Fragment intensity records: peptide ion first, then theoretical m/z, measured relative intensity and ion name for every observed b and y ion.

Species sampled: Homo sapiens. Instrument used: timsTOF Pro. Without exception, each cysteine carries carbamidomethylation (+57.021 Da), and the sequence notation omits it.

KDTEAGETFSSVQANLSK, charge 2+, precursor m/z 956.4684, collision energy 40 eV
234.145	83	y2+
345.177	51	b3+
347.229	29	y3+
461.272	73	y4+
474.219	26	b4+
532.309	100	y5+
545.257	51	b5+
602.278	67	b6+
660.367	65	y6+
731.321	19	b7+
759.436	52	y7+
832.368	10	b8+
846.468	21	y8+
933.500	38	y9+
1066.469	51	b10+
1080.568	29	y10+
1153.501	46	b11+
1181.616	12	y11+
1367.680	41	y13+
1438.717	51	y14+
1451.665	26	b14+
1565.708	54	b15+
1678.792	59	b16+

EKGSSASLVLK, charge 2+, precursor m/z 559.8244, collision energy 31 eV
315.166	82	b3+
359.265	33	y3+
472.349	52	y4+
489.230	40	b5+
559.381	98	y5+
560.267	58	b6+
630.419	25	y6+
647.299	21	b7+
717.451	57	y7+
760.384	50	b8+
804.483	45	y8+
859.452	20	b9+
861.504	100	y9+

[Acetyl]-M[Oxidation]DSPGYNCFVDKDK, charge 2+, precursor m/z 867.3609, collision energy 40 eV
190.053	66	b1+
262.140	56	y2+
305.080	78	b2+
390.235	79	y3+
392.112	100	b3+
489.165	27	b4+
505.262	77	y4+
546.186	78	b5+
604.330	81	y5+
709.250	31	b6+
751.398	80	y6+
911.429	70	y7+
983.323	39	b8+
1025.472	40	y8+
1188.535	61	y9+
1229.460	57	b10+
1245.557	22	y10+
1342.610	42	y11+

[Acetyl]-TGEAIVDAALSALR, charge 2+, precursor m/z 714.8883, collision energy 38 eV
330.130	93	b3+
359.240	20	y3+
401.167	100	b4+
446.272	14	y4+
514.251	33	b5+
559.356	18	y5+
613.319	16	b6+
630.393	27	y6+
701.430	21	y7+
728.346	19	b7+
799.383	14	b8+
816.457	50	y8+
870.420	20	b9+
915.526	49	y9+
1028.610	13	y10+
1099.647	12	y11+

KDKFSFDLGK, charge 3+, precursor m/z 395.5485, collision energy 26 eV
204.134	38	y2+
244.129	53	b2+
317.218	64	y3+
432.245	78	y4+
434.714	43	b7++
519.293	35	b4+
528.772	47	y9++
579.314	100	y5+
606.325	31	b5+
666.346	87	y6+
813.414	37	y7+
868.420	7	b7+

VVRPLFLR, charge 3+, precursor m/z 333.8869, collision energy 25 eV
288.203	42	y2+
323.208	50	y5++
355.245	43	b3+
401.258	59	y6++
435.271	52	y3+
450.793	49	y7++
548.355	41	y4+
565.382	25	b5+
645.408	100	y5+

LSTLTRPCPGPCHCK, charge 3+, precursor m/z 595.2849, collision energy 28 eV
307.143	37	y2+
351.147	60	y5++
428.184	9	y7++
444.202	23	y3+
556.725	46	y9++
604.233	16	y4+
672.404	41	b6+
685.300	100	y11++
701.286	19	y5+
741.842	21	y12++
758.307	9	y6+
792.366	39	y13++
835.882	62	y14++
855.360	34	y7+
929.487	19	b8+
1112.443	11	y9+

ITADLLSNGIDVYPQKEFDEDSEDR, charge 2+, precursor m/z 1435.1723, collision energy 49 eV
401.203	85	b4+
506.221	32	y4+
514.287	40	b5+
750.290	100	y6+
1212.647	55	b12+